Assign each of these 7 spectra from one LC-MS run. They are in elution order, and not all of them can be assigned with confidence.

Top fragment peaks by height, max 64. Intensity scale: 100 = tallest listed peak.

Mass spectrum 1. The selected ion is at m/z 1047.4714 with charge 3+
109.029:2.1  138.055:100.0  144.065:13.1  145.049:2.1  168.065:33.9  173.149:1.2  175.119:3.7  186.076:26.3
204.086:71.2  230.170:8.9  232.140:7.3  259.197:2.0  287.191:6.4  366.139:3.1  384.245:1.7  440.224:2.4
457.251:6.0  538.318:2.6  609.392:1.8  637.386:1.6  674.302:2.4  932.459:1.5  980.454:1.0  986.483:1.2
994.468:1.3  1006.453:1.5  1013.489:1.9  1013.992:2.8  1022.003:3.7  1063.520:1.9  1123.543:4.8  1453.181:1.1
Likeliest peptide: [+229.1629]-GPPGVN[+1095.3966]GTQGFQGC[+57.0215]PGQR isolated at M+2
Match probability: 0.90
Alternative assignments: none
Monoisotopic mass: 3137.3921 Da
Share of listed intensity explained: 92%
Protein: Collagen alpha-3(VI) chain (COL6A3, P12111)
Organism: Homo sapiens
Measured neutral mass: 3139.392 Da (M+2 peak)
Assigned peaks: 138.055 is HexNAc fragment, 144.065 is HexNAc fragment, 168.065 is HexNAc-2H2O, 175.119 is y1, 186.076 is HexNAc-H2O, 204.086 is HexNAc, 230.170 is cleaved tag, 259.197 is a1, 287.191 is b1, 366.139 is HexHexNAc, 384.245 is b2, 440.224 is y4-NH3, 457.251 is y4, 538.318 is b4, 609.392 is a5, 637.386 is b5, 674.302 is y6, 1006.453 is y9, 1022.003 is Y0²⁺, 1123.543 is Y1²⁺

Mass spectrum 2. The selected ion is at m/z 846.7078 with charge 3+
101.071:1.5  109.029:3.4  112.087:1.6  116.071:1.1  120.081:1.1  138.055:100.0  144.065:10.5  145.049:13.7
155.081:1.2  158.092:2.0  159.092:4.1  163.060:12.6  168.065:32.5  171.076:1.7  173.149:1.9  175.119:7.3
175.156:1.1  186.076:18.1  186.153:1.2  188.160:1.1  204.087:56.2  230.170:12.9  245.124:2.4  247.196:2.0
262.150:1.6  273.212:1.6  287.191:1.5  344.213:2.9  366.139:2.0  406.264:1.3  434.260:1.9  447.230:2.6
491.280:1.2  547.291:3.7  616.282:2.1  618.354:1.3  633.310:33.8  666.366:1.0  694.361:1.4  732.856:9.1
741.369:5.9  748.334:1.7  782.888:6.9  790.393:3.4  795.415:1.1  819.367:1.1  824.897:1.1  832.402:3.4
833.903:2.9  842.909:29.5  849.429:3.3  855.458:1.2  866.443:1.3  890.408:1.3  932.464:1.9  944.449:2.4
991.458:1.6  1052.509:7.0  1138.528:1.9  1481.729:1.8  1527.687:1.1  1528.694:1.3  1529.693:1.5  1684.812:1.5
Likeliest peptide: [+229.1629]-N[+1054.3700]FTAADWGQSR isolated at M+2
Match probability: 0.90
Alternative assignments: none
Monoisotopic mass: 2535.0962 Da
Share of listed intensity explained: 79%
Protein: Collagen alpha-1(VI) chain (COL6A1, P12109)
Organism: Homo sapiens
Measured neutral mass: 2537.102 Da (M+2 peak)
Assigned peaks: 101.071 is imm. Q, 112.087 is imm. R-NH3, 120.081 is imm. F, 138.055 is HexNAc fragment, 144.065 is HexNAc fragment, 158.092 is y1-NH3, 159.092 is imm. W, 168.065 is HexNAc-2H2O, 175.119 is y1, 186.076 is HexNAc-H2O, 204.087 is HexNAc, 230.170 is cleaved tag, 245.124 is y2-NH3, 262.150 is y2, 344.213 is b1, 366.139 is HexHexNAc, 447.230 is y4, 491.280 is b2, 616.282 is y5-NH3, 633.310 is y5, 741.369 is Y0²⁺, 748.334 is y6, 819.367 is y7, 832.402 is b6-NH3, 842.909 is Y1²⁺, 849.429 is b6, 890.408 is y8, 944.449 is Y2²⁺, 991.458 is y9, 1138.528 is y10, 1481.729 is Y0, 1684.812 is Y1

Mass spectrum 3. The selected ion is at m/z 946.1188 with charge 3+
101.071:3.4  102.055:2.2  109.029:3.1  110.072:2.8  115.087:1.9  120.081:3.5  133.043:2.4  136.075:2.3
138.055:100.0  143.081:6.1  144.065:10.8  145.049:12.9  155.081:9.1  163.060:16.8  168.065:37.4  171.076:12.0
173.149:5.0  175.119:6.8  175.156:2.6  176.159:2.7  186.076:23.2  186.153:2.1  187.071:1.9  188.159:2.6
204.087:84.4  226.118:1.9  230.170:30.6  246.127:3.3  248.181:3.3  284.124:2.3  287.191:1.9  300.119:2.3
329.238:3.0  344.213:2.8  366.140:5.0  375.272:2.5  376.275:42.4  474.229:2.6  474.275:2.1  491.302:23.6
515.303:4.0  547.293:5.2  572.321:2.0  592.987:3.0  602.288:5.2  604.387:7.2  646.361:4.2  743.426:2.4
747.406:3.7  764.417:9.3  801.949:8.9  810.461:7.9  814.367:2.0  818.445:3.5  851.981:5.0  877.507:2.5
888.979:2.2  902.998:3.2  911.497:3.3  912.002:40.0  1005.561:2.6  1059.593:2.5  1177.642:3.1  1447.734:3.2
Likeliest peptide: [+229.1629]-N[+1216.4229]VTAQIC[+57.0215]IDK[+229.1629]
Match probability: 0.90
Alternative assignments: none
Monoisotopic mass: 2835.3347 Da
Share of listed intensity explained: 71%
Protein: Collagen alpha-1(VI) chain (COL6A1, P12109)
Organism: Homo sapiens
Measured neutral mass: 2835.335 Da
Assigned peaks: 101.071 is imm. Q, 133.043 is imm. C(cam), 138.055 is HexNAc fragment, 144.065 is HexNAc fragment, 168.065 is HexNAc-2H2O, 186.076 is HexNAc-H2O, 204.087 is HexNAc, 230.170 is cleaved tag, 344.213 is b1, 366.140 is HexHexNAc, 376.275 is y1, 474.275 is y2-NH3, 491.302 is y2, 604.387 is y3, 743.426 is b5, 764.417 is y4, 810.461 is Y0²⁺, 877.507 is y5, 912.002 is Y1²⁺, 1005.561 is y6, 1177.642 is y8

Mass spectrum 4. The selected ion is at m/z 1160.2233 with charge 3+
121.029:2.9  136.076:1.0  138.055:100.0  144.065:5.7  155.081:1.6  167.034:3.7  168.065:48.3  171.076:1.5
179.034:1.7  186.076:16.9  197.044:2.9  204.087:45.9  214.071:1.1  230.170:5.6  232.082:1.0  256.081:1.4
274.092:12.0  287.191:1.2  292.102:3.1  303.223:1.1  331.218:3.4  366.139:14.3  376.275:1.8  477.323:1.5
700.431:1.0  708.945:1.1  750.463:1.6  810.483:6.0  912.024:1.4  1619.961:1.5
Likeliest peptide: [+229.1629]-TPLTANITK[+229.1629] with an N-glycan of about 2061 Da, composition not settled, taking the precursor as the M+1 isotope peak
Match probability: 0.90
Alternative assignments: none
Measured neutral mass: 3477.648 Da
Assigned peaks: 138.055 is HexNAc fragment, 144.065 is HexNAc fragment, 168.065 is HexNAc-2H2O, 186.076 is HexNAc-H2O, 204.087 is HexNAc, 230.170 is cleaved tag, 287.191 is y3-NH3²⁺, 303.223 is a1, 331.218 is b1, 366.139 is HexHexNAc, 376.275 is y1, 477.323 is y2, 708.945 is Y0²⁺, 810.483 is Y1²⁺, 912.024 is Y2²⁺, 1619.961 is Y1

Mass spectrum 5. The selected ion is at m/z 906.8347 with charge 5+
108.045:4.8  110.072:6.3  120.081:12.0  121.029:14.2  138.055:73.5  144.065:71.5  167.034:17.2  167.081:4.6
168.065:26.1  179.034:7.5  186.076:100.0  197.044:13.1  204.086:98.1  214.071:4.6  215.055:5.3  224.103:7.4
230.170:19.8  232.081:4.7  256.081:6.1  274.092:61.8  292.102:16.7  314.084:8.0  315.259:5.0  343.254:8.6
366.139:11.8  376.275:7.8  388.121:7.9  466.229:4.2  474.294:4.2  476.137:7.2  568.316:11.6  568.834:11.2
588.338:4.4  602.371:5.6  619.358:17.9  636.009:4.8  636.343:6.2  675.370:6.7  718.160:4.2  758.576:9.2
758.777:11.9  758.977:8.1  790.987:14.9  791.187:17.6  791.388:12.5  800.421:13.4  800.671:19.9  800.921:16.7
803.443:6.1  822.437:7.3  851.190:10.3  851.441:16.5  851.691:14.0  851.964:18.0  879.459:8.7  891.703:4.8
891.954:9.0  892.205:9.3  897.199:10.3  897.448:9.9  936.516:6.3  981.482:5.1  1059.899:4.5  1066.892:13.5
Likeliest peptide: no confident match
Measured neutral mass: 4529.137 Da

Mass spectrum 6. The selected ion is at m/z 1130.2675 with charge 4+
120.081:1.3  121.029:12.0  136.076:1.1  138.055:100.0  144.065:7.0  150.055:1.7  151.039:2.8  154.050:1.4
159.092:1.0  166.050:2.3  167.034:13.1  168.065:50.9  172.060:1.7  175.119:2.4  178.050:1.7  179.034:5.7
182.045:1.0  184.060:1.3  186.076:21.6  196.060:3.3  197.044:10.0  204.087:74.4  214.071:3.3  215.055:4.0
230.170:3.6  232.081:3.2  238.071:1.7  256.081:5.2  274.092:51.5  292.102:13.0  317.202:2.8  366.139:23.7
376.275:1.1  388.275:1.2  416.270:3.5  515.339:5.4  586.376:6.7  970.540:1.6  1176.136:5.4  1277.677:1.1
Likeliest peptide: [+229.1629]-SVVAPATDGGLNLTSTFLR, glycosylated (about 2368 Da of glycan, composition uncertain), taking the precursor as the M+2 isotope peak
Match probability: 0.90
Alternative assignments: none
Measured neutral mass: 4517.041 Da
Assigned peaks: 120.081 is imm. F, 138.055 is HexNAc fragment, 144.065 is HexNAc fragment, 168.065 is HexNAc-2H2O, 175.119 is y1, 186.076 is HexNAc-H2O, 204.087 is HexNAc, 230.170 is cleaved tag, 274.092 is NeuAc-H2O, 292.102 is NeuAc, 317.202 is b1, 366.139 is HexHexNAc, 388.275 is a2, 416.270 is b2, 515.339 is b3, 586.376 is b4, 970.540 is b8, 1176.136 is Y1²⁺, 1277.677 is Y2²⁺

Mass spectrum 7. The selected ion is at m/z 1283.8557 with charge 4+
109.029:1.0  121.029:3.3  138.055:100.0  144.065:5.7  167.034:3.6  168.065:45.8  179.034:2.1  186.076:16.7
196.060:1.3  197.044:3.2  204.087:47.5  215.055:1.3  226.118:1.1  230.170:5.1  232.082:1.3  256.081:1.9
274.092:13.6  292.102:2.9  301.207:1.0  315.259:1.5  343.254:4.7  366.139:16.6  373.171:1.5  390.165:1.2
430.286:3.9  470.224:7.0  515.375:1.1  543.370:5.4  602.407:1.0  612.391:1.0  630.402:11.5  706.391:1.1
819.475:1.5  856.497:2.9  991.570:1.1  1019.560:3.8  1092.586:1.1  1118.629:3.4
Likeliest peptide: no confident match
Measured neutral mass: 5131.394 Da

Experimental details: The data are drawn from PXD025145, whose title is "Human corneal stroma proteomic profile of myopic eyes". Organism(s): Homo sapiens. Cross-sectional case-control study comparing the corneal stroma proteome of eyes with low versus high myopia, using lenticules removed during small incision lenticule extraction surgery. Nine eyes per group were pooled into three mixtures per group, labelled with TMT and analysed together in one multiplex split into fractions; key proteins were validated by PRM. The sample: run type: fraction series; material: corneal stroma tissue (surgical lenticule); clinical group: myopia; tmt channels: low myopia (3 pools) and high myopia (3 pools); fraction: fraction 8. Proteins were subjected to digestion with trypsin. Fragment spectra were generated by HCD and measured on Q Exactive.